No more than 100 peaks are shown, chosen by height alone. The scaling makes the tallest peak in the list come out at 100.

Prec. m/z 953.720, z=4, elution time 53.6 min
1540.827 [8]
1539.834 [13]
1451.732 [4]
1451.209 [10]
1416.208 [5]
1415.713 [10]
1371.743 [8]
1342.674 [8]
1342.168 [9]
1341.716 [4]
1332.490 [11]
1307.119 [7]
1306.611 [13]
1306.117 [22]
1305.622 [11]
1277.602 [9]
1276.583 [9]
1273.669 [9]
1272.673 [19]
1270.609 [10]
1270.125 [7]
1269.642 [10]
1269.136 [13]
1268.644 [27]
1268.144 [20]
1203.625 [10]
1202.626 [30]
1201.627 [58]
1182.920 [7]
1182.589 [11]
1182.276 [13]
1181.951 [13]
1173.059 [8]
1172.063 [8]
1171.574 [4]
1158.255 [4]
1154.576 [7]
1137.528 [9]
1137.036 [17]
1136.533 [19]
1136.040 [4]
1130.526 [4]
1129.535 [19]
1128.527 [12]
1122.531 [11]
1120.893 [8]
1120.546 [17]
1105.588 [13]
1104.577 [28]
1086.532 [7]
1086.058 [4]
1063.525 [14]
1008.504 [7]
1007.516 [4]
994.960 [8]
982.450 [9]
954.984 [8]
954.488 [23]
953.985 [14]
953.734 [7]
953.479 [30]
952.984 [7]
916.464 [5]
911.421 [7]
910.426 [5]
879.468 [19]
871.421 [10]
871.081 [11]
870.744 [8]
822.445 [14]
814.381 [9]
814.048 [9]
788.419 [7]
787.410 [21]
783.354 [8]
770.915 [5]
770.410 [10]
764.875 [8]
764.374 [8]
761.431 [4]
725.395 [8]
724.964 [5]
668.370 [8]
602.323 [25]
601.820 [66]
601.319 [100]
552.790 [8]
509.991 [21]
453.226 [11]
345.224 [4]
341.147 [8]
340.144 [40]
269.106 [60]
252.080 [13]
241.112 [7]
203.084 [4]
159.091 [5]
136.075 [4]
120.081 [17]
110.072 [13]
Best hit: MHAISGWQAFFPMHFQ(+0.98)AFHPAVAPPQGPGPPELGR
P(correct): 0.50
Not ruled out: MHAISGWQAFFPMHFQAFHPAVAPPQGPGPPELGR isolated at M+1, 0.50
Either deamidation, or the instrument picked a heavier isotope.
Protein match: Chondroitin sulfate synthase 2 (CHPF, Q8IZ52)
Protein positions: 630-664
Neutral mass: 3810.851 Da
Fragment assignments (best match):
- y12^2, 601.319
- y12^2 13C, 601.820
- b2, 269.106
- y12, 1201.627
- b3, 340.144
- y12 13C, 1202.626
- y11, 1104.577
- y12^2 13C2, 602.323
- b23^2, 1306.117
- y9, 879.468
- y13, 1272.673
- b10, 1129.535
- y31^3, 1120.546
- immonium F, 120.081
- y8, 822.445
- y11 13C, 1105.588
- immonium H, 110.072
- b23^2 13C, 1306.611
- y16, 1539.834
- b4, 453.226
- y16^2, 770.410
- y27^2, 1451.209
- y12 13C2, 1203.625
- b22^2, 1270.609
- y26^2, 1415.713
- y25^2, 1342.168
- y13 13C, 1273.669
- b11, 1276.583
- b9, 982.450
- b7, 783.354
- y16 13C, 1540.827
- b17^2, 994.960
- y6, 668.370
- y11^2, 552.790
- y14, 1371.743
- y25^2 13C, 1342.674
- b3 13C, 341.147
- y7, 725.395
- y22^2, 1154.576
- b8, 911.421
- a2, 241.112
- b23^2 13C2, 1307.119
- y16^2 13C, 770.915
- y26^2 13C, 1416.208
- immonium W, 159.091
- y3, 345.224
- y32^3, 1158.255
- y10, 1007.516

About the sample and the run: The biological material was derived from Homo sapiens. The digesting enzyme was trypsin. Precursor fragmentation: HCD.